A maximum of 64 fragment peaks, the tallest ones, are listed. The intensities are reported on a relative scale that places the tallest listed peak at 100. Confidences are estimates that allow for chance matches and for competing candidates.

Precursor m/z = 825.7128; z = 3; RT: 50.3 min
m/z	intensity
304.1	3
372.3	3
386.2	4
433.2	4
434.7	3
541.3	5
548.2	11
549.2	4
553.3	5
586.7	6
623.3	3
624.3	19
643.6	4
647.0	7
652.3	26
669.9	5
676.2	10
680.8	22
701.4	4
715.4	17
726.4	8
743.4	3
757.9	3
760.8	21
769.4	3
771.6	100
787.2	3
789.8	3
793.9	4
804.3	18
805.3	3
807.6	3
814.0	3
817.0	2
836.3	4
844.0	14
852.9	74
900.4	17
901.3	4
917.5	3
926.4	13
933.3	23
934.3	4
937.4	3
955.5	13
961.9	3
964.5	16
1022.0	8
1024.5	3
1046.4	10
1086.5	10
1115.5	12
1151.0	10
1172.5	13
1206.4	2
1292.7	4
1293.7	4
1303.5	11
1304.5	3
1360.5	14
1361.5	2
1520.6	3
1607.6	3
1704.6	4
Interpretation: (tmt)-HSVAFPSC(cam)GPC(cam)LEQQDEER (99%)
Modified residues: a TMT 6/10/11-plex tag on the N-terminus, carbamidomethylation on C8 and carbamidomethylation on C11
Elemental formula: C100[13C]4H160N29[15N]O36S2
Calculated monoisotopic mass: 2474.1157 Da
Precursor error: +0.3 ppm
Bond coverage: 16 of 18
Protein match: ATP-dependent DNA helicase Q4 (RECQL4, O94761)
Residues: 1078-1096
Measured neutral mass: 2474.117 Da
Peptide ends: one end was not made by the enzyme
Order taken from the database: H1-V3
Peak identities:
304.1  y2
386.2  b5^2+
433.2  y3
434.7  b6^2+
548.2  y4
549.2  y4 M+1
553.3  b3
586.7  b9^2+
624.3  b4
652.3  y10^2+
676.2  y5
680.8  y11^2+
715.4  b11^2+
743.4  a5
760.8  y12^2+
771.6  b12^2+
787.2  y6-NH3
804.3  y6
805.3  y6 M+1
836.3  b13^2+
844.0  y14-H2O^2+
852.9  y14^2+
900.4  b14^2+
926.4  y15^2+
933.3  y7
934.3  y7 M+1
937.4  b7-H2O
955.5  b7
961.9  y16^2+
964.5  b15^2+
1022.0  b16^2+
1046.4  y8
1086.5  b17^2+
1115.5  b8
1151.0  b18^2+
1172.5  b9
1206.4  y9
1303.5  y10
1304.5  y10 M+1
1360.5  y11
1361.5  y11 M+1
1520.6  y12
1607.6  y13
1704.6  y14

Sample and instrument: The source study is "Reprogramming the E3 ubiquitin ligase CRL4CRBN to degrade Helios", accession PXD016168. The origin of the sample is Homo sapiens. Conditions of this sample: run type: fraction series; strain: Jurkat; material: cells; health: T-cell acute lymphoblastic leukemia cell line; time: 4 hours; tmt channels: vehicle (DMSO) x3, ALV1 1 µM, ALV2 1 µM; fraction: 5. Protein digestion was performed with trypsin. Acquired on Orbitrap Fusion Lumos with CID. The fragment scans are low resolution (about ±0.5 m/z).